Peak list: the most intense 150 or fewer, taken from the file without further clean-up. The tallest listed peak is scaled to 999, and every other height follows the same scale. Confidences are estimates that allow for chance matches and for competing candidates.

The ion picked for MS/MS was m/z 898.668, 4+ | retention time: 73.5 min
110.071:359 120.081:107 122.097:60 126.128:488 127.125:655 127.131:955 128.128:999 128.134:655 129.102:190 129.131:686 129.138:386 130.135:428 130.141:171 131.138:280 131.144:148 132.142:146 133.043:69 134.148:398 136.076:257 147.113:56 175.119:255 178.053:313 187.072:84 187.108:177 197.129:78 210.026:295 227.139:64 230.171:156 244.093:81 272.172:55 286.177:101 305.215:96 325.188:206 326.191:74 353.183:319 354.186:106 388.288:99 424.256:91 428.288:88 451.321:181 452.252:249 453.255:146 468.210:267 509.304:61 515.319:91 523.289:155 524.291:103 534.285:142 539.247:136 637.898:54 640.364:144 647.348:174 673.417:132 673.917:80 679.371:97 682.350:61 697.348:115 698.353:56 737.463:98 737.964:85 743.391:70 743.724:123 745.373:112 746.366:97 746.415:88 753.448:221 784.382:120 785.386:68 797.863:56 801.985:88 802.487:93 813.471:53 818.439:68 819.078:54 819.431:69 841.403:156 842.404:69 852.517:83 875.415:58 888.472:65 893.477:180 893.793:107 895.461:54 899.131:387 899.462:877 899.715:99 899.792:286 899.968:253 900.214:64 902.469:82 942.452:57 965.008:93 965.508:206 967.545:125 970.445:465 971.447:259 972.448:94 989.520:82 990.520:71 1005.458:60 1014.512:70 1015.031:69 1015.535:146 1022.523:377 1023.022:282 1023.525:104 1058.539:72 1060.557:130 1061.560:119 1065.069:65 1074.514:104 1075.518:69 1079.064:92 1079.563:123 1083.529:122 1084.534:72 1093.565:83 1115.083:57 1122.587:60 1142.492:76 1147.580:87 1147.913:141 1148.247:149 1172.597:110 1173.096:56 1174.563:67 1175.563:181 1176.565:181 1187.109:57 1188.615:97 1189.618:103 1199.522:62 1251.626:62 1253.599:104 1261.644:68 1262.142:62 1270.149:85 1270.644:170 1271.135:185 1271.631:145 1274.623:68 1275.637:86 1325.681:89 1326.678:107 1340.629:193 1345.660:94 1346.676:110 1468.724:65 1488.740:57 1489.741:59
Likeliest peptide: (tmtpro)-NDYSGEILNNC(cam)C(cam)VMEYHQATGTLSAHFR
ID confidence: very likely, 90%
PTMs: a TMTpro tag on the N-terminus, carbamidomethylation on C11 and carbamidomethylation on C12
Formula: C146[13C]7H232N42[15N]2O50S3
Explained intensity: 43%
Backbone bonds with an ion: 13 of 27
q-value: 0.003
Precursor neutral mass: 3590.643 Da
Assigned peaks: H immonium 110.071; F immonium 120.081; tag reporter 126.128; tag reporter 127.125; tag reporter 127.131; tag reporter 128.128; tag reporter 128.134; tag reporter 129.131; tag reporter 129.138; tag reporter 130.135; tag reporter 130.141; tag reporter 131.138; tag reporter 131.144; tag reporter 132.142; C(cam) immonium 133.043; tag reporter 134.148; Y immonium 136.076; y1 175.119; intact tag 305.215; b2 534.285; b3 697.348; b3 isotope 698.353; b4 784.382; b4 isotope 785.386; b5 841.403; b5 isotope 842.404; y8 888.472; a6 942.452; b6 970.445; b6 isotope 971.447; b6 2nd isotope 972.448; y9 989.520; y9 isotope 990.520; y10 1060.557; y10 isotope 1061.560; b7 1083.529; b7 isotope 1084.534; y11 1188.615; y11 isotope 1189.618; y12 1325.681; y12 isotope 1326.678; y13 1488.740; y13 isotope 1489.741

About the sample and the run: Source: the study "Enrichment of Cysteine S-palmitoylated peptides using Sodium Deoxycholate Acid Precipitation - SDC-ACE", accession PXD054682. The study covers Acyrthosiphon pisum and Mus musculus. Conditions of this sample: material: tissue membrane protein fraction (pooled TMT mix of six tissues); tmt channels: kidney, heart, brain, liver, brown adipose tissue, white adipose tissue (2 replicates each), tissue mixture; extract: SDC-ACE enriched de-palmitoylated peptides; method: TMTpro labelling, high pH RP fractionation, Orbitrap Exploris 480, HCD; fraction: high pH fraction 04. Cleaved with trypsin. Peptides were fragmented with HCD.